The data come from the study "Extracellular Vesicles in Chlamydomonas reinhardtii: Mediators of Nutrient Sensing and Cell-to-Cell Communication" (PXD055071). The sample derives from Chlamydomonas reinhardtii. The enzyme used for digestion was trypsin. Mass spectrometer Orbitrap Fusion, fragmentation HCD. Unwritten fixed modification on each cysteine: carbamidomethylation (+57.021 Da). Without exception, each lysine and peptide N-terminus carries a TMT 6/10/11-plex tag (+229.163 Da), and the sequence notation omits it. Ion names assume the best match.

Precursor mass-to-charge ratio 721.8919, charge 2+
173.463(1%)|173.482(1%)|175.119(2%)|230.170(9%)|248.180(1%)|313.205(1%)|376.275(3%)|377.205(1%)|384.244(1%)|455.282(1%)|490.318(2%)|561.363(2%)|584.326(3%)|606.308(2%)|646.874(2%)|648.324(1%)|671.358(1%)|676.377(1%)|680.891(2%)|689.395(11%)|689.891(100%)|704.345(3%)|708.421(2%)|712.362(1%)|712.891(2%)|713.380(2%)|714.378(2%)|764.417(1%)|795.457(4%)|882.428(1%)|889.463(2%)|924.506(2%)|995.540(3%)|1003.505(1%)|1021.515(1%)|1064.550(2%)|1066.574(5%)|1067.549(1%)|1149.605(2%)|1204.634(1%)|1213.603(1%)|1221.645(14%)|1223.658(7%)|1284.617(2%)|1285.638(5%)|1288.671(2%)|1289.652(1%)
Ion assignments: parent-64^2 at 689.891, tag ion at 230.170, y8 at 1066.574, y5 at 795.457, y7 at 995.540, y1 at 376.275, b4-64 at 584.326, y6 at 924.506, y4 at 708.421, parent-18^2 at 712.891, parent-17^2 at 713.380, y3 at 561.363, y2 at 490.318, b7-64 at 889.463, b8-64 at 1003.505, b6 at 882.428, b2-64 at 384.244, b3-64 at 455.282, b1 at 377.205, b5-64 at 671.358, b4 at 648.324
Candidate: M(ox)AAESFANK
Confidence: high
Modifications: oxidation on M1
Precursor error: +3.6 ppm
Bonds covered: 8 of 8
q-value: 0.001
Species: Chlamydomonas reinhardtii
Observed mass: 1441.769 Da